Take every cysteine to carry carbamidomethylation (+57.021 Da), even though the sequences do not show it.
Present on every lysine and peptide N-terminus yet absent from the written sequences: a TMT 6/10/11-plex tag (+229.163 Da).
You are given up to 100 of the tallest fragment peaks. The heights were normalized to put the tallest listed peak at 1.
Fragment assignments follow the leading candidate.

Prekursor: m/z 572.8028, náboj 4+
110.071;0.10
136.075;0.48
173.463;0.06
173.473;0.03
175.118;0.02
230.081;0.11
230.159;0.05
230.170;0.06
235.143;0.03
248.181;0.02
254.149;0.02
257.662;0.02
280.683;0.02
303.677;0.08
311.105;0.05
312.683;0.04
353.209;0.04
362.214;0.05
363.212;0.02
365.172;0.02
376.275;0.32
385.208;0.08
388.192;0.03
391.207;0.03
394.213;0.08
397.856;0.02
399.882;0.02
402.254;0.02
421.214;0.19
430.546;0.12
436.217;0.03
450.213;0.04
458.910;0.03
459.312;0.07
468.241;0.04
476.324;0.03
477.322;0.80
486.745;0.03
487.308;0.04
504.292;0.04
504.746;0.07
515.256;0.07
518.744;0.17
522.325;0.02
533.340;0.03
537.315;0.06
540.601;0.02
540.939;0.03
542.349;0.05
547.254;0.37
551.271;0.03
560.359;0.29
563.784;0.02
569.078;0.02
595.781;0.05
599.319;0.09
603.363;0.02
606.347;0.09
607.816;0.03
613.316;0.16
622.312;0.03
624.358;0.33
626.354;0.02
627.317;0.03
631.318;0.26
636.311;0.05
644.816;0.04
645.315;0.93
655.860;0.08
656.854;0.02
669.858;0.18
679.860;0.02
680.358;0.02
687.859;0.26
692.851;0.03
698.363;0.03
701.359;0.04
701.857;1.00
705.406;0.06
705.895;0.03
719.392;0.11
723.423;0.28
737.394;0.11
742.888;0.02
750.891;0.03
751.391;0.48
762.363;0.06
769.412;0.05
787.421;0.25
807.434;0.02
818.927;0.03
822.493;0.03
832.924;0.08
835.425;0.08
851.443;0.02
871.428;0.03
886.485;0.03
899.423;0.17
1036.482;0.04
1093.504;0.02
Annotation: Imm-H 110.071, Imm-Y 136.075, y(2)-H2O^2 230.159, cleaved tag 230.170, int. GPV 254.149, y(3)-CH4SO^2 280.683, y(3)-H2O^2 303.677, int. YM(ox) 311.105, y(3)^2 312.683, y(4)-CH4SO^2 362.214, b(9)^3 365.172, y(1) 376.275, y(4)-H2O^2 385.208, int. HGPV 391.207, y(4)^2 394.213, a(2) 402.254, b(11)^3 430.546, b(7)^2 450.213, y(2)-H2O 459.312, b(12)^3 468.241, y(2) 477.322, b(8)^2 518.744, b(9)^2 547.254, y(3)-CH4SO 560.359, b(10)^2 595.781, y(3)-H2O 606.347, y(3) 624.358, b(11)-H2O^2 636.311, b(11)^2 645.315, b(12)-H2O^2 692.851, b(6)-CH4SO 698.363, b(12)^2 701.857, y(4)-CH4SO 723.423, b(13)^2 751.391, b(6) 762.363, y(4)-H2O 769.412, y(4) 787.421, y(5)-CH4SO 822.493, b(14)^2 832.924, b(7)-CH4SO 835.425, a(7) 871.428, y(5) 886.485, b(7) 899.423, b(8) 1036.482, b(9) 1093.504
Candidate: EAM(ox)GGAHHGPVLVYM(ox)TK
Est. probability: 99%
Modifications: oxidation on M3 and oxidation on M15; Molecular formula: C95[13C]8H164N24[15N]2O28S2; Theoretical neutral mass: 2287.1859 Da; Intensity explained: 72%; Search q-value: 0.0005; From protein: lytic cellulose monooxygenase (C4-dehydrogenating) (CTHT_0022130, G0S408); Residues: 92-108

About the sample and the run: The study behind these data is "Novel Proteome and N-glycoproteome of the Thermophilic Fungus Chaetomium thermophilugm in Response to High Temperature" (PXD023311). Sample species: Thermochaetoides thermophila. The sample: strain: CGMCC 3.17990; material: mycelium; medium: CCM medium; time: 3 days growth; temperature: 30, 50 and 55 °C mixed in one TMT set; fraction: 5. Protein cleavage by trypsin. The peptide ions were fragmented by HCD; the mass spectrometer was Q Exactive Plus.